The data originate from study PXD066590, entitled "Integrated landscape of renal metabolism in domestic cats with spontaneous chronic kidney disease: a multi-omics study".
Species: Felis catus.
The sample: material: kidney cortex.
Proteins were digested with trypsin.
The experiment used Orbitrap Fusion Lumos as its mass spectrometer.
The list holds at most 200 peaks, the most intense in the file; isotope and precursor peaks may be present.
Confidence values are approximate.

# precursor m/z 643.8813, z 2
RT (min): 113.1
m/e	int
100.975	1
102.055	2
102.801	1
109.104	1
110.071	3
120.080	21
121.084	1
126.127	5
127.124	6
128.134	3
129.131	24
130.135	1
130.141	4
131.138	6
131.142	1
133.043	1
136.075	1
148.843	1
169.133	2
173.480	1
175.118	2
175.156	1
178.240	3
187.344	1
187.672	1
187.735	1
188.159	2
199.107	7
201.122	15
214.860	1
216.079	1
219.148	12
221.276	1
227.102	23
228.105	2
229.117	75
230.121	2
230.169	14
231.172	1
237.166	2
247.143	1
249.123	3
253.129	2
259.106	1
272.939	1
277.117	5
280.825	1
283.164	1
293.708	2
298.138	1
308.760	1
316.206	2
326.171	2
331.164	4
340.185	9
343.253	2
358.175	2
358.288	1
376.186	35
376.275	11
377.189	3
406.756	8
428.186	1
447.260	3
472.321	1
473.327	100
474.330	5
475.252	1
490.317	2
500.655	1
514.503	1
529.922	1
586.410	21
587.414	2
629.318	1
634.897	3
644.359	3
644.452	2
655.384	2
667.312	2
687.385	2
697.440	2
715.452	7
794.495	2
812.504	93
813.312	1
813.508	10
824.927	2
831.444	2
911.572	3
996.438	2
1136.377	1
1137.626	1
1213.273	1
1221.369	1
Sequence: VEFVPELPK[TMT6plex]
How sure: very strong
Also possible: -
Chemical formula: C59[13C]4H100N11[15N]O16; Intensity explained: 87%; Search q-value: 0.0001
Peaks accounted for:
- 473.327: y_2
- 812.504: y_5
- 229.117: b_2
- 376.186: b_3
- 129.131: tag reporter
- 227.102: internal-PE
- 120.080: immonium F
- 586.410: y_3
- 201.122: a_2
- 230.169: whole tag
- 219.148: internal-FV-CO
- 376.275: y_1
- 813.508: y_5 isotope
- 340.185: internal-PEL
- 406.756: y_5²⁺
- 199.107: internal-PE-CO
- 715.452: y_4
- 131.138: tag reporter
- 127.124: tag reporter
- 474.330: y_2 isotope
- 126.127: tag reporter
- 277.117: internal-EF
- 130.141: tag reporter
- 249.123: internal-EF-CO
- 128.134: tag reporter
- 911.572: y_6
- 377.189: b_3 isotope
- 447.260: a_4
- 587.414: y_3 isotope
- 326.171: internal-VPE
- 794.495: y_5-H2O
- 228.105: internal-PE isotope
- 102.055: immonium E
- 230.121: b_2 isotope
- 358.175: b_3-H2O
- 697.440: y_4-H2O
- 259.106: internal-EF-H2O
- 475.252: b_4
- 121.084: immonium F isotope
- 247.143: internal-FV
- 130.135: tag reporter
- 231.172: whole tag isotope
- 131.142: tag reporter